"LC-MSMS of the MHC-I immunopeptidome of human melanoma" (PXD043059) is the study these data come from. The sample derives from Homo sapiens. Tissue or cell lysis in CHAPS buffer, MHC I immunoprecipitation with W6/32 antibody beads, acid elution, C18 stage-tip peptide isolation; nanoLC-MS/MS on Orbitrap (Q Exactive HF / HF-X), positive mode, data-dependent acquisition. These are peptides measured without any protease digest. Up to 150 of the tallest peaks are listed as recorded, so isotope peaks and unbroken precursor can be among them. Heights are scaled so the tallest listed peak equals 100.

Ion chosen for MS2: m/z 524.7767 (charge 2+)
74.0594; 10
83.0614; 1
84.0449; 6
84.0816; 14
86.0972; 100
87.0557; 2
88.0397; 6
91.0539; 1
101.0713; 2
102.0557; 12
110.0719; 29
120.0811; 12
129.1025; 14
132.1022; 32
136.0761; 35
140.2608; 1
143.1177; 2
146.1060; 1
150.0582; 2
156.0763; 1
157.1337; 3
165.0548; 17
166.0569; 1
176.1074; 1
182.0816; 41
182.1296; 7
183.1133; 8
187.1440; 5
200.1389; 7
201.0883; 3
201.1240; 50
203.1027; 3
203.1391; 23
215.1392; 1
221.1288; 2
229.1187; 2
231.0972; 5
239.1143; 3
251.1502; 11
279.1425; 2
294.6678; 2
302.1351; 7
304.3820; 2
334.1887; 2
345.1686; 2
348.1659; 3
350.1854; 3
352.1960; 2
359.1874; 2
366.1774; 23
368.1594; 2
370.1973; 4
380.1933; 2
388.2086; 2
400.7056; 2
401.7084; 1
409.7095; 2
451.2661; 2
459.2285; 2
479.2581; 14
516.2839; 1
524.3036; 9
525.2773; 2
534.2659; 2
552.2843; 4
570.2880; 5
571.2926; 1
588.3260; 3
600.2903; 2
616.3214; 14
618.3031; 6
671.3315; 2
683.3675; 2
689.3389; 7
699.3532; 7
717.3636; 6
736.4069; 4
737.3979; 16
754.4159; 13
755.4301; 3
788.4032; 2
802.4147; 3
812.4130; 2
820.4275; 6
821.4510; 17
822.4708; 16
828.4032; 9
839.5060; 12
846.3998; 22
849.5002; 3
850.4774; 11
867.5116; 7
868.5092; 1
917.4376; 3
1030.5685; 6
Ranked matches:
- DIHLHTEAL, probability 0.99
Calculated mass: 1047.5349 Da
Intensity explained: 56%
Cleavages seen: 7 of 8
Taxon: Homo sapiens
Order taken from the database: D1-I2
Fragment assignments: 74.06 [imm. T]; 84.04 [imm. E-18]; 86.10 [imm. L/I]; 88.04 [a1]; 102.06 [imm. E]; 110.07 [imm. H]; 132.10 [y1]; 201.09 [internal EA]; 201.12 [a2]; 203.10 [internal TE-28]; 203.14 [y2]; 229.12 [b2]; 231.10 [internal TE]; 239.11 [internal HT]; 251.15 [internal IH]; 302.14 [internal TEA]; 334.19 [internal LHT-18]; 348.17 [b3-18]; 350.19 [b6-18^2]; 352.20 [internal LHT]; 359.19 [b6^2]; 366.18 [b3]; 368.16 [internal HTE]; 388.21 [internal HLH]; 451.27 [a4]; 459.23 [b8^2]; 479.26 [b4]; 552.28 [y5-18]; 570.29 [y5]; 571.29 [y5 iso1]; 588.33 [a5]; 616.32 [b5]; 683.37 [y6]; 699.35 [b6-18]; 717.36 [b6]; 802.41 [y7-18]; 820.43 [y7]; 828.40 [b7-18]; 846.40 [b7]; 917.44 [b8]